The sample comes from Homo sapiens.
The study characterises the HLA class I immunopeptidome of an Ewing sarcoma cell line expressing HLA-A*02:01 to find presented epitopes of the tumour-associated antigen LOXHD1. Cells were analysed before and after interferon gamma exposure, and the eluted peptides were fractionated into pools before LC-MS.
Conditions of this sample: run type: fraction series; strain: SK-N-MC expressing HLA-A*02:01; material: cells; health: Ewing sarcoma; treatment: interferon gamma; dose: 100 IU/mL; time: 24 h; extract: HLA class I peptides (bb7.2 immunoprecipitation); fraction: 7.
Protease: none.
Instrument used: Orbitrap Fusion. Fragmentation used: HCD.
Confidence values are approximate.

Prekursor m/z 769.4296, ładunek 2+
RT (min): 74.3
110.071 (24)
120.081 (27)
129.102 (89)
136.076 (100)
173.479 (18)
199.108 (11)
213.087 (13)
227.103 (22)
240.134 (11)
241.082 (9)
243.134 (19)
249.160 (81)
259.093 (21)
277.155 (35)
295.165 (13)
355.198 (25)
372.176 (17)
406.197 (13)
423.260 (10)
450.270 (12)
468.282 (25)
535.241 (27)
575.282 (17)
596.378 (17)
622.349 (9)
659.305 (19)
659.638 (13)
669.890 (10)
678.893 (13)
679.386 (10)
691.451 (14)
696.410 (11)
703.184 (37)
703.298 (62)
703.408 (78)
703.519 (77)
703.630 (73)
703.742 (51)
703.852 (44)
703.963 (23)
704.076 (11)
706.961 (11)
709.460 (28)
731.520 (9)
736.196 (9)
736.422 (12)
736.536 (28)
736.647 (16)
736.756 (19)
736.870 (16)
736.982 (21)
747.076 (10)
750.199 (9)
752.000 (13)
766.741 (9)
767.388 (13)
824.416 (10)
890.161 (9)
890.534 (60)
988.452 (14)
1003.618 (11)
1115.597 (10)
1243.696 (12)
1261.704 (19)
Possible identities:
1) YLEELPEKLKLY | high
Theoretical neutral mass: 1536.8439 Da
Precursor error: +0.5 ppm
Share of listed intensity explained: 34%
Cleavages seen: 7 of 11
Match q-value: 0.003
Measured neutral mass: 1536.845 Da
Annotation:
Y immonium: 136.076
a2: 249.160
b2: 277.155
y2: 295.165
internal PEK: 355.198
internal LEE: 372.176
b3: 406.197
y3: 423.260
internal LPEK: 468.282
b4: 535.241
internal PEKLK: 596.378
b10++: 622.349
b11-H2O++: 669.890
b11++: 678.893
y11-NH3++: 679.386
internal PEKLKL: 709.460
y7: 890.534
y8: 1003.618
b9: 1115.597
b10: 1243.696
y10: 1261.704